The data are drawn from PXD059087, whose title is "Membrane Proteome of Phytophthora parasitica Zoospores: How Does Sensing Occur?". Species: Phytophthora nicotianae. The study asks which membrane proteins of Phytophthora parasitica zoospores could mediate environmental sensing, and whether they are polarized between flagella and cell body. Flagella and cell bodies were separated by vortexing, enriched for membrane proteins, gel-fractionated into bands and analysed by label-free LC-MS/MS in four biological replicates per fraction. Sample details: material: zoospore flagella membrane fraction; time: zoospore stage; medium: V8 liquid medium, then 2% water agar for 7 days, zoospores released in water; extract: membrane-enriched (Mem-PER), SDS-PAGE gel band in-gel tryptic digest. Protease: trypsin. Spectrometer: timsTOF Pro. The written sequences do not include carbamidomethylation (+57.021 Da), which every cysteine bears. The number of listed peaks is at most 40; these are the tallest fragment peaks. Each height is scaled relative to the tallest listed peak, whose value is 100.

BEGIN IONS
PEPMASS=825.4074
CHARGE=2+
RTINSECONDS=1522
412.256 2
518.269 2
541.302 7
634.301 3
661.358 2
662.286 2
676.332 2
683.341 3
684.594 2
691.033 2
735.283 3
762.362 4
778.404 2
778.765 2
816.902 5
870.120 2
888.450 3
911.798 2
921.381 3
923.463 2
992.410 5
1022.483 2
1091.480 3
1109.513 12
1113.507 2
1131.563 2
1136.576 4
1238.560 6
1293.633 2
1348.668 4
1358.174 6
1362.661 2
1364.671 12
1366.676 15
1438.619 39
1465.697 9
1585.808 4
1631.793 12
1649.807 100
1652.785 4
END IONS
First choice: IANLESM[+15.9949]LQDEAATK (prob. 99%)
Modifications: oxidation on M7
Chemical formula: C68H116N18O27S
Calculated monoisotopic mass: 1648.7978 Da
Error: +1.5 ppm
Backbone bonds with an ion: 7 of 14
Precursor neutral mass: 1648.800 Da
Residues the ladder does not order: I1-A2, M7-L8, D10-K15
Annotated peaks:
parent+ 1649.807
y10+ 1109.513
y13+ 1465.697
b5+ 541.302
y11+ 1238.560
parent-NH3++ 816.902
y7+ 762.362
y6+ 634.301
b8+ 888.450
y9+ 1022.483
b4+ 412.256
y12++ 676.332